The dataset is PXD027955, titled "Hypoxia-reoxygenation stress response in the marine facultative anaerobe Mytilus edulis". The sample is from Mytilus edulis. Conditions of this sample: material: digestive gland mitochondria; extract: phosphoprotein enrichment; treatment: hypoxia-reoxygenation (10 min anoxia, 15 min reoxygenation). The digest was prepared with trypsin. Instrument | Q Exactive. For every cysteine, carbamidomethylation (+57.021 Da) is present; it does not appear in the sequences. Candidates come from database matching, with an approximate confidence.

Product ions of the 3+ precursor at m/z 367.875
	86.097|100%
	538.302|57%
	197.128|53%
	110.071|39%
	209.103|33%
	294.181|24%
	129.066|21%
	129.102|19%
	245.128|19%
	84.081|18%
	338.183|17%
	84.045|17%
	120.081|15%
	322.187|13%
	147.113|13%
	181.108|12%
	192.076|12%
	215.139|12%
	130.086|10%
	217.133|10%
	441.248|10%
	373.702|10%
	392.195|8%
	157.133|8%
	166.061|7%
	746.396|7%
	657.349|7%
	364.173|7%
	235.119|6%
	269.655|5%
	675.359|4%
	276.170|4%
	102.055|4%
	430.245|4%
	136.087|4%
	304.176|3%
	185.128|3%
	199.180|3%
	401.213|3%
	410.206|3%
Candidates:
#1 EIIAHPFFK	high
Modifications: none | Theoretical neutral mass: 1100.6019 Da | Intensity explained: 80% | Backbone bonds with an ion: 7 of 8 | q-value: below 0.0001 | Taxon: Mytilus edulis | Precursor neutral mass: 1100.603 Da | Stretches of unproven order: E1-I2
Ions assigned:
147.113 y1
294.181 y2
441.248 y3
538.302 y4
269.655 y4^2
675.359 y5
338.183 y5^2
746.396 y6
373.702 y6^2
430.245 y7^2
129.102 y1-H2O
130.086 y1-NH3
276.170 y2-H2O
102.055 a1
215.139 a2
157.133 internal IA-CO
181.108 internal AH-CO
185.128 internal IA
209.103 internal AH
217.133 internal PF-CO
235.119 internal HP
245.128 internal PF
322.187 internal IAH
392.195 internal PFF
84.045 imm E-H2O
84.081 imm K-NH3
86.097 imm L/I
110.071 imm H
120.081 imm F